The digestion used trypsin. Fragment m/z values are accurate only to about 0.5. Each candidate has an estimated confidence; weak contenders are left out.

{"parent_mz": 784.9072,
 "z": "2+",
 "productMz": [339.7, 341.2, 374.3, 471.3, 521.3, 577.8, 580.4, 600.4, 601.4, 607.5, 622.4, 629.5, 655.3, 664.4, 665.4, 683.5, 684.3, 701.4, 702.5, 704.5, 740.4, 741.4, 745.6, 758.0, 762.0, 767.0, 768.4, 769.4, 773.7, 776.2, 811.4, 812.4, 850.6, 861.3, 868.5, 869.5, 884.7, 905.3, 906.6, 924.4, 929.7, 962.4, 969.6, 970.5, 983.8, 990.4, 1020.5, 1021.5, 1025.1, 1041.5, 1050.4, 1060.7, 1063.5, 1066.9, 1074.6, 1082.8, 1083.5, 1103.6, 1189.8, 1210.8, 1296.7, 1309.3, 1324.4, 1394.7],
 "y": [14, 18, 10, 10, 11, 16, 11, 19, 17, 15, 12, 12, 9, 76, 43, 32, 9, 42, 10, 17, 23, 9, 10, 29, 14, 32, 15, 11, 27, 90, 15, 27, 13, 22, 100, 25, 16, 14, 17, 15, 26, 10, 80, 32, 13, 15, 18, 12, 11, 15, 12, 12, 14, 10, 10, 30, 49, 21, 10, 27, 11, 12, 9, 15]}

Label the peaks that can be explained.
{"y5": 607.5, "y6": 664.4, "y7": 811.4, "y8": 868.5, "y9": 969.6, "y10": 1082.8, "y11": 1210.8, "b6": 600.4, "b7": 701.4, "b10": 962.4, "b14": 1394.7, "b4-H2O": 341.2, "b8-H2O": 740.4, "prec-H2O(2+)": 776.2, "y6 M+1": 665.4, "b7 M+1": 702.5, "y8 M+1": 869.5, "y9 M+1": 970.5}

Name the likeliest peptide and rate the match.
GDSVQLTGFGSFVVR, 0.99

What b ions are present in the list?
b6, b7, b10 and b14.

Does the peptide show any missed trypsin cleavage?
Count: 0.

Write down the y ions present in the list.
y5, y6, y7, y8, y9, y10 and y11.